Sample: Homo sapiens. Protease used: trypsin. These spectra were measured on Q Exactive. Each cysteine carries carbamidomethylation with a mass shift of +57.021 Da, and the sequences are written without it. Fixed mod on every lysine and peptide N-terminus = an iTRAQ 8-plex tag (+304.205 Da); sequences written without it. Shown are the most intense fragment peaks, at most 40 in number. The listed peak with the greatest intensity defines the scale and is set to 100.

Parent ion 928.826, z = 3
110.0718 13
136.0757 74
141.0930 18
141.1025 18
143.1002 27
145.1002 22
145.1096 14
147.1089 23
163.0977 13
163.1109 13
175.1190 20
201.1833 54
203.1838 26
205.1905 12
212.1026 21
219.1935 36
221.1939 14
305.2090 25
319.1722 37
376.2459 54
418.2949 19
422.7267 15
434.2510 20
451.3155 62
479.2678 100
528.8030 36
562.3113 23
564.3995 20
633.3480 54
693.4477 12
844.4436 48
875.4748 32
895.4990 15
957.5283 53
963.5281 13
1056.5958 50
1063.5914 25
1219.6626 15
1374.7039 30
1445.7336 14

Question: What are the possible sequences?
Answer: EQAPNLVYMVTGNPASDEIK, 0.99

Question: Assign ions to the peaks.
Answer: y1 = 451.32; y2 = 564.40; y3 = 693.45; y5 = 895.50; y7 = 1063.59; b1 = 434.25; b2 = 562.31; b3 = 633.35; b5 = 844.44; b6 = 957.53; b7 = 1056.60; b8 = 1219.66; immonium Y = 136.08; whole tag = 305.21

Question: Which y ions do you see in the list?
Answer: y1, y2, y3, y5 and y7.